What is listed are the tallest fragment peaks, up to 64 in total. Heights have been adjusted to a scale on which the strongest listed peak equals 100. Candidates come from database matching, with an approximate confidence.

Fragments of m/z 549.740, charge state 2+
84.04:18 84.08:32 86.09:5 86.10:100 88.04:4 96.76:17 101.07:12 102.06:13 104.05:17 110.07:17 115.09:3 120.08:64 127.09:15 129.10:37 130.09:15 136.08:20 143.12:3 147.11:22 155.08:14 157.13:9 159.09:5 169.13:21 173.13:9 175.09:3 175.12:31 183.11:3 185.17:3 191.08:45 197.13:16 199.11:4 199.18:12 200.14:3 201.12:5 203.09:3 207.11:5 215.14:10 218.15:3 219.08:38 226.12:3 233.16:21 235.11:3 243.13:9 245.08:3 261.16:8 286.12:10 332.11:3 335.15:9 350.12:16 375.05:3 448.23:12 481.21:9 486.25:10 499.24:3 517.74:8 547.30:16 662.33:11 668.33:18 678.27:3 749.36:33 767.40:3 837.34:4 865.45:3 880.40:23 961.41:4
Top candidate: M[+15.9949]AMSDVLC[+57.0215]R
How sure: 0.99
Mods: oxidation on M1 and carbamidomethylation on C8
Matched intensity: 43%
Protein: Cytosol aminopeptidase domain-containing protein (TRIADDRAFT_28416, B3S3I1)
Order taken from the database: M1-A2
Assigned peaks: imm. L/I at 86.10, imm. D at 88.04, imm. M at 104.05, b2-64 at 155.08, y1 at 175.12, a2 at 191.08, b2 at 219.08, b3-64 at 286.12, b3-18 at 332.11, y2 at 335.15, b3 at 350.12, y3 at 448.23, precursor-64^2+ at 517.74, y4 at 547.30, y5 at 662.33, y6 at 749.36, y7 at 880.40

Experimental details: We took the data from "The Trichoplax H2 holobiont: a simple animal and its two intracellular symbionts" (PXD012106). Sample species: Trichoplax sp. H2. Sample details: material: whole animals. Proteolysis: trypsin. Mass spectrometer: Q Exactive. Fragmentation method: HCD.